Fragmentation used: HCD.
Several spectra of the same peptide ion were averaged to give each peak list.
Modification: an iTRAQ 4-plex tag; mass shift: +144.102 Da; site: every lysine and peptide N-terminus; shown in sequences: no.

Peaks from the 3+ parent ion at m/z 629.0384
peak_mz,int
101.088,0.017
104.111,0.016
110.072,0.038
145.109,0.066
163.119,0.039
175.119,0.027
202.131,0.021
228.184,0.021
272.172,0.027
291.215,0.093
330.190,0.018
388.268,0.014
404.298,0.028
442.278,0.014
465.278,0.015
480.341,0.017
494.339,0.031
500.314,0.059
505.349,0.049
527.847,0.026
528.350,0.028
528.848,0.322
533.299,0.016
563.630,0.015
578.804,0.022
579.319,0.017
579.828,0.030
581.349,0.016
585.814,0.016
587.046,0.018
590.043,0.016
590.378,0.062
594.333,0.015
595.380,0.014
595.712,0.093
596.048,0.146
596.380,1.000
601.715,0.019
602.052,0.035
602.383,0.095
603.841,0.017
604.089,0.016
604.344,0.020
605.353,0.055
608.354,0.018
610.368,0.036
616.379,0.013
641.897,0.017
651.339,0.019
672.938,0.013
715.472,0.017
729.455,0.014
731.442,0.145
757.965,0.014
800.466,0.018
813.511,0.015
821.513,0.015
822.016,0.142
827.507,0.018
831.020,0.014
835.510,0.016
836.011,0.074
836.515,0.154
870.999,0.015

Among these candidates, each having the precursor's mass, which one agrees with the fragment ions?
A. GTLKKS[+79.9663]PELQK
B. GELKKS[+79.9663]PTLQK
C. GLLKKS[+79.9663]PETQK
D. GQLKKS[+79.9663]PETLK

Answer: D, GQLKKS[+79.9663]PETLK. Matched b and y ions stand at 2 for A, 2 for B, 2 for C and 8 for D.

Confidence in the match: almost certain, 99%
Interpreted peaks:
145.109 → cleaved tag
202.131 → b_1
291.215 → y_1
330.190 → b_2
404.298 → y_2
494.339 → b_5++
505.349 → y_3
528.848 → b_6-H3PO4++
596.380 → p-H3PO4+++
616.379 → y_4-H2O
641.897 → b_8-H3PO4++
672.938 → y_8-H3PO4++
715.472 → b_4
731.442 → y_5
800.466 → y_6-H3PO4